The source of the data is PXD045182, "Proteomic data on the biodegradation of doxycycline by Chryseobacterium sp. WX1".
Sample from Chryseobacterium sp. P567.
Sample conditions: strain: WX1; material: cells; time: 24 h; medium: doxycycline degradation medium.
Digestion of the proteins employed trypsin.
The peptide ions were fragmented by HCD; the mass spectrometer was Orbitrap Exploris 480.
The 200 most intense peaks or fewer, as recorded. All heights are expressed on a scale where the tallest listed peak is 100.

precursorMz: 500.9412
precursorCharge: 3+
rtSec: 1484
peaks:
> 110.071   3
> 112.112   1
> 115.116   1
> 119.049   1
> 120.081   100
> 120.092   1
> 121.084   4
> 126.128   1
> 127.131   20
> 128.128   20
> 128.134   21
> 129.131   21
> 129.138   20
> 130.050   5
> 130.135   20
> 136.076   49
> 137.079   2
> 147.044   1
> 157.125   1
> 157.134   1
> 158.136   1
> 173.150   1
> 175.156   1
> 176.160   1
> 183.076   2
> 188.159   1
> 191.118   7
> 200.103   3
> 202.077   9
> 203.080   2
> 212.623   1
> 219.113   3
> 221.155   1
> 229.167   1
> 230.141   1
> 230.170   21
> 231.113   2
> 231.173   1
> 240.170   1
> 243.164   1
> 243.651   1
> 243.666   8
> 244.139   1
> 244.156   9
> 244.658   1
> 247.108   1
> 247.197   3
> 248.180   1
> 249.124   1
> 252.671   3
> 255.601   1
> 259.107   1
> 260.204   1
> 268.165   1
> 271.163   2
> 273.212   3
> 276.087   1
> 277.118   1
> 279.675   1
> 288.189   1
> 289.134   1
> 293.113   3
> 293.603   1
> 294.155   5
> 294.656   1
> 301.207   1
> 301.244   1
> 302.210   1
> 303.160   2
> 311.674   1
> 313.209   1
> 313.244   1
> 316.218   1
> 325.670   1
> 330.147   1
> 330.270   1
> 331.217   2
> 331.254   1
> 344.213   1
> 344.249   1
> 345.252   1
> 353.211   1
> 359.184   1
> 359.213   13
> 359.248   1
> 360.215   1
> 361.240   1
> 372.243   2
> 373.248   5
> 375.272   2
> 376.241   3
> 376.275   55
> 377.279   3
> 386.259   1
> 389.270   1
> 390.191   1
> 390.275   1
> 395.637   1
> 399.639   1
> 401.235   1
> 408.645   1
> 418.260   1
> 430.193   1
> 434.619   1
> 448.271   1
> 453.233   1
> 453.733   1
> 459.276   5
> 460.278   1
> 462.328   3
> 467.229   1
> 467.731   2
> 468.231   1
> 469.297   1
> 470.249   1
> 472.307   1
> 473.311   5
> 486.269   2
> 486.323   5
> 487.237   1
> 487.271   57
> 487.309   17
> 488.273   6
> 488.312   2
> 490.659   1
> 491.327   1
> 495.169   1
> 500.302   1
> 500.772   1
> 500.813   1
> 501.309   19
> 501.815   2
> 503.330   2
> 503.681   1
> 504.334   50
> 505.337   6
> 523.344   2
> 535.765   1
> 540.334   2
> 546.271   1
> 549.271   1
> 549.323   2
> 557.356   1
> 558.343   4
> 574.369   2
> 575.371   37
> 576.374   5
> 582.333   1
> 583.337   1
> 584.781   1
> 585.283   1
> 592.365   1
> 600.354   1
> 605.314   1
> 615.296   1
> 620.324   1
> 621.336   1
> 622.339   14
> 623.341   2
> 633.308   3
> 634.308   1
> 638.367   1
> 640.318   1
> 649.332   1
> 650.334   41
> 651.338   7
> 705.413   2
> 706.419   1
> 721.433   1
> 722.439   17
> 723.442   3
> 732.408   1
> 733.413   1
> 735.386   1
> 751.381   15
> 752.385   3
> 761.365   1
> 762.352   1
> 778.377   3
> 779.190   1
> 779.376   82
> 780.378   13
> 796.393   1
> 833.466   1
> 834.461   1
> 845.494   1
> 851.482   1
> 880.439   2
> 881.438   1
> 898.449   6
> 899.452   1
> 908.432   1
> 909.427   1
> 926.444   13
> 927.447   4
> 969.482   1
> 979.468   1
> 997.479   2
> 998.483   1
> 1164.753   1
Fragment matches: 376.275 -> y1, 504.334 -> y2, 252.671 -> y2++, 575.371 -> y3, 288.189 -> y3++, 722.439 -> y4, 851.482 -> y5, 359.213 -> b1, 487.271 -> b2, 650.334 -> b3, 779.376 -> b4, 926.444 -> b5, 997.479 -> b6, 359.248 -> y1-NH3, 486.323 -> y2-H2O, 487.309 -> y2-NH3, 244.156 -> y2-NH3++, 557.356 -> y3-H2O, 558.343 -> y3-NH3, 279.675 -> y3-NH3++, 705.413 -> y4-NH3, 353.211 -> y4-NH3++, 833.466 -> y5-H2O, 470.249 -> b2-NH3, 633.308 -> b3-NH3, 761.365 -> b4-H2O, 762.352 -> b4-NH3, 908.432 -> b5-H2O, 979.468 -> b6-H2O, 331.217 -> a1, 459.276 -> a2, 622.339 -> a3, 751.381 -> a4, 898.449 -> a5, 969.482 -> a6, 191.118 -> int FA-CO, 200.103 -> int AQ, 219.113 -> int FA, 249.124 -> int EF-CO, 259.107 -> int EF-H2O, 277.118 -> int EF, 293.113 -> int YE, 120.081 -> immonium F, 136.076 -> immonium Y, 230.170 -> cleaved tag, 126.128 -> reporter, 127.131 -> reporter, 128.128 -> reporter, 128.134 -> reporter, 129.131 -> reporter, 129.138 -> reporter, 130.135 -> reporter, 121.084 -> immonium F isotope, 137.079 -> immonium Y isotope, 231.173 -> cleaved tag isotope, 244.658 -> y2-NH3++ isotope, 360.215 -> b1 isotope, 377.279 -> y1 isotope, 460.278 -> a2 isotope, 488.273 -> b2 isotope, 488.312 -> y2-NH3 isotope, 505.337 -> y2 isotope, 576.374 -> y3 isotope, 623.341 -> a3 isotope, 634.308 -> b3-NH3 isotope, 651.338 -> b3 isotope, 706.419 -> y4-NH3 isotope, 723.442 -> y4 isotope, 752.385 -> a4 isotope, 780.378 -> b4 isotope, 834.461 -> y5-H2O isotope, 899.452 -> a5 isotope, 909.427 -> b5-H2O isotope, 927.447 -> b5 isotope, 998.483 -> b6 isotope
Call: (tmt)-EQYEFAQK(tmt) (secure, 99%)
Modifications: a TMT 6/10/11-plex tag on the N-terminus and a TMT 6/10/11-plex tag on K8
Elemental formula: C63[13C]8H107N13[15N]2O20
Theoretical neutral mass: 1499.8026 Da
Explained intensity: 83%
Bond coverage: 7 of 7
Precursor neutral mass: 1499.802 Da
Residues whose order the peaks leave open: none